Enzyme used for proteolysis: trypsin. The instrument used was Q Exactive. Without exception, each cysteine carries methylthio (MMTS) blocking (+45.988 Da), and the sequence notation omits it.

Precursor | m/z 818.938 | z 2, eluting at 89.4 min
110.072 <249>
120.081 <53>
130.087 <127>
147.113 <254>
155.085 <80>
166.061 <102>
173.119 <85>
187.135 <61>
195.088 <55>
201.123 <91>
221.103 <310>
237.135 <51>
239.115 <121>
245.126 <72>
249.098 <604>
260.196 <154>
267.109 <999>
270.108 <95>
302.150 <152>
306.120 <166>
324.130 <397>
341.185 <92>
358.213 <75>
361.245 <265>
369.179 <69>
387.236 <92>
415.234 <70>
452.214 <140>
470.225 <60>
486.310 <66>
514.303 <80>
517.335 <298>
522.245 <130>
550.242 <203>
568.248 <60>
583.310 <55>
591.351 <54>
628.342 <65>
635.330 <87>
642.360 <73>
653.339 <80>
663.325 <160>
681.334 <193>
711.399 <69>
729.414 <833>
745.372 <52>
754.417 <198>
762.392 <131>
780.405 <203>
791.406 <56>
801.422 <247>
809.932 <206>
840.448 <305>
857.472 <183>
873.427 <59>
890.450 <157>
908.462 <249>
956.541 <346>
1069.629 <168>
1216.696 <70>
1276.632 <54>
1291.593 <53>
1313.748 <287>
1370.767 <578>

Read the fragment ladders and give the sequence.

Neutral precursor mass: 1635.861 Da, from m/z 818.938 at charge 2+.

y ladder, starting at 19.018 for water plus a proton, read from the C-terminus:
y1 147.113: +128.095 = K
y2 260.196: +113.083 = L/I
y3 361.245: +101.049 = T
y(n) 517.335: +156.090 = perhaps R, or G + V (order unknown)
y(n) 729.414: +212.079 = perhaps D + P (order unknown)
y(n) 857.472: +128.058 = Q
y(n) 956.541: +99.069 = V
y(n) 1069.629: +113.088 = L/I
y(n) 1216.696: +147.067 = F
y(n) 1313.748: +97.052 = P
y(n) 1370.767: +57.019 = G
From the end of the y ladder to the whole peptide (MH+): 266.10 = perhaps E + H (order unknown)

With a proton (1.007) as the starting point, the b ladder from the N-terminus reads:
b2 267.109: +266.102 = perhaps E + H (order unknown)
b3 324.130: +57.021 = G
b5 568.248: +244.118 = perhaps F + P, or L/I + M (order unknown)
b6 681.334: +113.086 = L/I
b7 780.405: +99.071 = V
b8 908.462: +128.057 = Q
b(n) 1276.632: +368.170 = residues not identified by this step
Step from the last b ion to MH+ less water: 342.23 = residues not identified by this step

Together the steps give [266.102]GPFLVQ[212.079][156.090]TLK, with each open stretch written as its mass. L is written for L/I.

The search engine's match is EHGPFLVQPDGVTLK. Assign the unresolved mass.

The gap of 266.102 is EH, calculated 266.102.
The gap of 212.079 is PD, calculated 212.080.
The gap of 156.090 is GV, calculated 156.090.
The peptide's calculated mass is 1635.862 Da.

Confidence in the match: 0.99
Matched peaks: 110.07 immonium H, 120.08 immonium F, 130.09 y_1-NH3, 147.11 y_1, 195.09 HG internal, 201.12 VT internal, 239.12 a_2, 245.13 PF internal, 249.10 b_2-H2O, 260.20 y_2, 267.11 b_2, 270.11 PDG internal, 302.15 GPF internal, 306.12 b_3-H2O, 324.13 b_3, 358.21 PFL internal, 361.25 y_3, 369.18 PDGV internal, 415.23 GPFL internal, 470.23 PDGVT internal, 517.34 y_5, 550.24 b_5-H2O, 568.25 b_5, 583.31 PDGVTL internal, 653.34 a_6, 663.33 b_6-H2O, 681.33 b_6, 711.40 y_7-H2O, 729.41 y_7, 754.42 y_14++, 762.39 b_7-H2O, 780.41 b_7, 809.93 precursor-H2O++, 840.45 y_8-NH3, 857.47 y_8, 890.45 b_8-H2O, 908.46 b_8, 956.54 y_9, 1069.63 y_10, 1216.70 y_11, 1276.63 b_12, 1313.75 y_12, 1370.77 y_13